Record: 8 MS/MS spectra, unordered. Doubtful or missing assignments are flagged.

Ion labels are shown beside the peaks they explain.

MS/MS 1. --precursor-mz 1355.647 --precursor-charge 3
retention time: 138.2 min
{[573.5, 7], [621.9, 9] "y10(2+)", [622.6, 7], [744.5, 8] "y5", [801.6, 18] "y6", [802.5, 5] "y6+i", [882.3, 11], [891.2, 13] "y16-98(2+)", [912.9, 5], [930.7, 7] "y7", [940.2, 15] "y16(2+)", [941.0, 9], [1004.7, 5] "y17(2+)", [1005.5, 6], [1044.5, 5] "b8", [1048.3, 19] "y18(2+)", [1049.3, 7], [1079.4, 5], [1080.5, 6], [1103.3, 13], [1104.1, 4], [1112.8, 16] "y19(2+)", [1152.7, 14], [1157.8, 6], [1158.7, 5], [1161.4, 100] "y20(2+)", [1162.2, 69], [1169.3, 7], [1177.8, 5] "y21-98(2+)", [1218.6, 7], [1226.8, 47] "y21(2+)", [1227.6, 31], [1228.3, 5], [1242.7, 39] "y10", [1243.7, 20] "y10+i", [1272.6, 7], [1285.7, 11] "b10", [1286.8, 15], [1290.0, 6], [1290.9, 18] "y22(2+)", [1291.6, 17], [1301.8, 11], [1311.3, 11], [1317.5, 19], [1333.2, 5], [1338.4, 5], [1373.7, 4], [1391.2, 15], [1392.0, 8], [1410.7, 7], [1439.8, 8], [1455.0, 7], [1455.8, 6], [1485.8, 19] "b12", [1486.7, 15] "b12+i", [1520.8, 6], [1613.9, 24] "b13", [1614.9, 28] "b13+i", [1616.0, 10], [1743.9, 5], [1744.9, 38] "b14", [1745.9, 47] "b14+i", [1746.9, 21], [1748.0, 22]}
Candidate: (tmt)-EVDPSTGELQSLQMPESEGPS(ph)SLDPSQEGPTGLK(tmt)
ID confidence: low
Other candidates: (tmt)-EVDPSTGELQSLQMPESEGPSS(ph)LDPSQEGPTGLK(tmt) [low]; (tmt)-EVDPSTGELQSLQMPES(ph)EGPSSLDPSQEGPTGLK(tmt) [very low]

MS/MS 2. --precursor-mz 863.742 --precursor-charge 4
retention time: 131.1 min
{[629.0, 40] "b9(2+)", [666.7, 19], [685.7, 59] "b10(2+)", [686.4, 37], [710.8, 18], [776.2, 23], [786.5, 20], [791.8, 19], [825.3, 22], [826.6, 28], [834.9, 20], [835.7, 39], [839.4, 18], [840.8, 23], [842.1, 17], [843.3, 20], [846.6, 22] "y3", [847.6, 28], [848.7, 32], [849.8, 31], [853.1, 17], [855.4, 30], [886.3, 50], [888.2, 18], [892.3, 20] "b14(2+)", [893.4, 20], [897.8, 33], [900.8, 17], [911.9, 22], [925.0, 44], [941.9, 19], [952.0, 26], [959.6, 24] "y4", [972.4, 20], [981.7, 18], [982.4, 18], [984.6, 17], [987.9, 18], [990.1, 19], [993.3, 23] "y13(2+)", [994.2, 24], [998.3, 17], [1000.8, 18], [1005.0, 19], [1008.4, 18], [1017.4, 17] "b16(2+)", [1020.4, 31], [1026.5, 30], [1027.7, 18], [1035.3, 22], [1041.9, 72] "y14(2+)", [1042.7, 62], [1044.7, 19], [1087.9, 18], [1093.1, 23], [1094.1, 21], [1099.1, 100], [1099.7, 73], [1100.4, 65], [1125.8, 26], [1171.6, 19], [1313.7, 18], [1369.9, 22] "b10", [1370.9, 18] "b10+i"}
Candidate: (tmt)-SMLRPLELSLPSQTSYSENEILK(tmt)K(tmt) selected as M+1
ID confidence: medium
Other candidates: (tmt)-SMLRPLELSLPSQ(deam)TSYSENEILK(tmt)K(tmt) [very low]; (tmt)-SMLRPLELSLPSQTSYSEN(deam)EILK(tmt)K(tmt) [very low]

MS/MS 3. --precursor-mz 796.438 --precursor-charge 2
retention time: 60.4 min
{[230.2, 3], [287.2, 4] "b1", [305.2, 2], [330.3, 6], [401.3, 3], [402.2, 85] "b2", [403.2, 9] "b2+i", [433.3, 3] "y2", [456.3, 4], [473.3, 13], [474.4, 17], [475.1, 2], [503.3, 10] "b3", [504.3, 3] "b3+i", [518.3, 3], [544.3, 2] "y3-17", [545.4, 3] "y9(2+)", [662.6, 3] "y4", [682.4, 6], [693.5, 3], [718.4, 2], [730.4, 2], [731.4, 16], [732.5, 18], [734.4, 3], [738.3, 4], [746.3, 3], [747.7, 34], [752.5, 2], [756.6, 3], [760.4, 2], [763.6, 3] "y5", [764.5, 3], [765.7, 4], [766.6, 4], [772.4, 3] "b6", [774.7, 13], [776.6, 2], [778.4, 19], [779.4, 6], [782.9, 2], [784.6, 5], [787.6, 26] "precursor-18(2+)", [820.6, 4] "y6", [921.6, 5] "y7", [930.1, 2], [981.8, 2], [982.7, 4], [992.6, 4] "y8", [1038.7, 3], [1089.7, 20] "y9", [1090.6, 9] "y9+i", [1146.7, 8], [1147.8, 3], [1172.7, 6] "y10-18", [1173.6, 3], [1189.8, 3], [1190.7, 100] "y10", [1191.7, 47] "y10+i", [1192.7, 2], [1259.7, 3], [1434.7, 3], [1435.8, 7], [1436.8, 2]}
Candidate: (tmt)-GN(deam)TPATGTTQGK(tmt)
ID confidence: high
Chemical formula: C61[13C]8H116N16[15N]2O24
Intensity explained: 58%
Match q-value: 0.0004

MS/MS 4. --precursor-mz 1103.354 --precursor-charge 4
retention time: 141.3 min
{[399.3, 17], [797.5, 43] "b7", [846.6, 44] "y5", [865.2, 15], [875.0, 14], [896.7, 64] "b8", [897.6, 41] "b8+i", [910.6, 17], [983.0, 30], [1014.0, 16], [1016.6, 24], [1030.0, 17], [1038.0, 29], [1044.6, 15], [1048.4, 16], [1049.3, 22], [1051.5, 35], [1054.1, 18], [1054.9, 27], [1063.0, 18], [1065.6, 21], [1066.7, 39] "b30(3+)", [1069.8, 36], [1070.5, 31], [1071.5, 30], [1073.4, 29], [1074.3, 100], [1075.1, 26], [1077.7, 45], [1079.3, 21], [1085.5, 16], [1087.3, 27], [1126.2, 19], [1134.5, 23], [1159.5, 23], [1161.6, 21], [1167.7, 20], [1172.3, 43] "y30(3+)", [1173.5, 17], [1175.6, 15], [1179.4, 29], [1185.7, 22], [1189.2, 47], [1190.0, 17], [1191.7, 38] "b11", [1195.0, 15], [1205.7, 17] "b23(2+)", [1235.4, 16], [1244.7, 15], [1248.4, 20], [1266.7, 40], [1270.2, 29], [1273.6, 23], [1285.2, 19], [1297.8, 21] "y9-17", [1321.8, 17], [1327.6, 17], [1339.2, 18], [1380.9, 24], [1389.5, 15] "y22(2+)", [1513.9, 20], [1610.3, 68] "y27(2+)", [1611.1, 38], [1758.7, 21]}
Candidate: (tmt)-AIAIAAGVPVVPGTDAPITSLHEAHEFSNTYGFPIIFK(tmt) selected as M+1
ID confidence: very low
Other candidates: (tmt)-AIAIAAGVPVVPGTDAPITSLHEAHEFSN(deam)TYGFPIIFK(tmt) [very low]

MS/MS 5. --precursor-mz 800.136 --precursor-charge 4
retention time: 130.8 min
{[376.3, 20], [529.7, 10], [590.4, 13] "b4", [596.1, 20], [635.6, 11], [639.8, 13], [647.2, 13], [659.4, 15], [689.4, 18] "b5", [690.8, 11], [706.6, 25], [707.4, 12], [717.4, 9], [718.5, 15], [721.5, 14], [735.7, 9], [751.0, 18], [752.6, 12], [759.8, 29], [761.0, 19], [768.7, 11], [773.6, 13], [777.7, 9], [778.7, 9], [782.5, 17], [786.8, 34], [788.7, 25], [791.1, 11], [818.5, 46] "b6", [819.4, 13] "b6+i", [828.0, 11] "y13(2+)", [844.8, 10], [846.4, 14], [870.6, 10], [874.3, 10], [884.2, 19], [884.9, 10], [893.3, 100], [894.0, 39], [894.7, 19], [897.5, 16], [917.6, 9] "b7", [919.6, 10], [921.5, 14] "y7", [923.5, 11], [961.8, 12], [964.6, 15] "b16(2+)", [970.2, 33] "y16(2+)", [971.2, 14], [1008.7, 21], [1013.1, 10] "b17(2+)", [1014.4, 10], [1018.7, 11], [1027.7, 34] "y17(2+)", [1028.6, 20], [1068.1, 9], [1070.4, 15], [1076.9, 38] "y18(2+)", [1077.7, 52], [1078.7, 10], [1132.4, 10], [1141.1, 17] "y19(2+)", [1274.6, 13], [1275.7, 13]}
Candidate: (tmt)-SGDTVEVQVN(deam)GNLVREPDHMELEEDR
ID confidence: fairly high
Other candidates: (tmt)-SGDTVEVQVNGN(deam)LVREPDHMELEEDR [very low]
Chemical formula: C129[13C]4H214N37[15N]O51S
Intensity explained: 23%

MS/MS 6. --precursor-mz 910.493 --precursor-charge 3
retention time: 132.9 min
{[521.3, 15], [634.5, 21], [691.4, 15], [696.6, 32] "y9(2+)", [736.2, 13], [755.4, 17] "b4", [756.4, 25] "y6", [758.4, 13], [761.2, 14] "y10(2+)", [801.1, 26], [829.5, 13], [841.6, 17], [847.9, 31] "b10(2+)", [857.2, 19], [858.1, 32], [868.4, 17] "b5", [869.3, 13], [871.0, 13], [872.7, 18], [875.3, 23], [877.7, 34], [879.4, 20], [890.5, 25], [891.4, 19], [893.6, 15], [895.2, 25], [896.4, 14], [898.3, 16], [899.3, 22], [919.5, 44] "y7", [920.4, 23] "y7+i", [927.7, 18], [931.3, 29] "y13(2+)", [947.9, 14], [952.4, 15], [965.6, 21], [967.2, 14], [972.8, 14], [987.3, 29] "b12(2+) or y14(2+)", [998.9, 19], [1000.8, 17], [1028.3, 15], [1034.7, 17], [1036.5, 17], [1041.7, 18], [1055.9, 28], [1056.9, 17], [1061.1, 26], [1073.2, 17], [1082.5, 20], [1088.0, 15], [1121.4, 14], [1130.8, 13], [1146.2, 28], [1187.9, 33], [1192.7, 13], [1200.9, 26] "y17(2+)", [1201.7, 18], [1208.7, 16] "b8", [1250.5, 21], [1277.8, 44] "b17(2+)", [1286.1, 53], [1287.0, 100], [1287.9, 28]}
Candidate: (tmt)-VC(cam)EHLNLLEK(tmt)DYFGLTYR selected as M+1
ID confidence: high
Chemical formula: C119[13C]8H196N28[15N]2O34S
Intensity explained: 24%
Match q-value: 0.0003

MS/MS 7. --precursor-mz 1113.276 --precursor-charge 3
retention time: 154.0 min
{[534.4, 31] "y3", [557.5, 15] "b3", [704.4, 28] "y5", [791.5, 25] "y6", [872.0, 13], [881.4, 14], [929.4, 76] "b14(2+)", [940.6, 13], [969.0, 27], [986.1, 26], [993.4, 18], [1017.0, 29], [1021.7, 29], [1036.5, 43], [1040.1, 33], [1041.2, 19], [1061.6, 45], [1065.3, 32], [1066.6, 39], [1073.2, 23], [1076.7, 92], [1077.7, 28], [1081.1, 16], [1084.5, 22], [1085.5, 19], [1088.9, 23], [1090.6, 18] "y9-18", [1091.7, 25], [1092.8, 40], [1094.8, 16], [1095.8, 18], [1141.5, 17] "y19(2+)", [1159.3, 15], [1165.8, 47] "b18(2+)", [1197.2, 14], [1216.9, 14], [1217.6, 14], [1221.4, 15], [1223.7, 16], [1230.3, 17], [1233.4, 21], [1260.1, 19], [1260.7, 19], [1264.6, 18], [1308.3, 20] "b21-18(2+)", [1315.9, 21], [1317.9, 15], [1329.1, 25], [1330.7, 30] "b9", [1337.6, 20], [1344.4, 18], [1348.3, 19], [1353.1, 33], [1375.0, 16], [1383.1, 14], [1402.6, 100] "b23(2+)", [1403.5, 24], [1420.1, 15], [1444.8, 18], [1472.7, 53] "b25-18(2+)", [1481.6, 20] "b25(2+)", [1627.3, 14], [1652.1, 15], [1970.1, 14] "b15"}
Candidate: (tmt)-DVLEQIQQFLATQLIMQTSESGISAK(tmt) selected as M+1
ID confidence: medium

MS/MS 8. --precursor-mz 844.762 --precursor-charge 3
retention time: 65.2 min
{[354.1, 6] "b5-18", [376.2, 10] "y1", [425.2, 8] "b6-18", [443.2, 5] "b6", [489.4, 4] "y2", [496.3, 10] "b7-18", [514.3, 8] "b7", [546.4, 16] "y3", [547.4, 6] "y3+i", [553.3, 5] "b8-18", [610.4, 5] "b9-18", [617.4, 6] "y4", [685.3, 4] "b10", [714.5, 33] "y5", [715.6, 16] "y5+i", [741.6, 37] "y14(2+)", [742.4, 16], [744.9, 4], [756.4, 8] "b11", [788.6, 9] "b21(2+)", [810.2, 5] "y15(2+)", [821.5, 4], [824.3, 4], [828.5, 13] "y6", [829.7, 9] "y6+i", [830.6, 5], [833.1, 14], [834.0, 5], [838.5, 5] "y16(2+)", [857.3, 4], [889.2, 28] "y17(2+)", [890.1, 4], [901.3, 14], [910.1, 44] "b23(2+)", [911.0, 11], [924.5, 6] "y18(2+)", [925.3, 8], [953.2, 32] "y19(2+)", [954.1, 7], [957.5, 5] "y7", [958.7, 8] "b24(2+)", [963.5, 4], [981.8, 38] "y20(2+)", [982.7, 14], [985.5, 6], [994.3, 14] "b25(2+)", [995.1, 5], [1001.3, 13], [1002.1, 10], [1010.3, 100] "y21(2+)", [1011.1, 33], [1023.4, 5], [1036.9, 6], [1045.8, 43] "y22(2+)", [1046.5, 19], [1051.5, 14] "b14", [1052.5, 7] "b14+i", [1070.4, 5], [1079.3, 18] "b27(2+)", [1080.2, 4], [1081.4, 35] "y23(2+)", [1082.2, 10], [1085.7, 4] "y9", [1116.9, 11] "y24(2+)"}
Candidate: ASAAAAAGGGATGHPGGGQGAENPAGLK(tmt)
ID confidence: high
Chemical formula: C102[13C]4H171N34[15N]O37
Intensity explained: 73%
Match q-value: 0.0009

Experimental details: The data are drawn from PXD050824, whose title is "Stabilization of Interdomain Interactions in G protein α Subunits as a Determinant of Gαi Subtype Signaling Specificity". Species sampled: Homo sapiens. Cleaved with trypsin. Data were collected with CID fragmentation on Orbitrap Fusion. Fragment masses are of low resolution, good to about 0.5 m/z.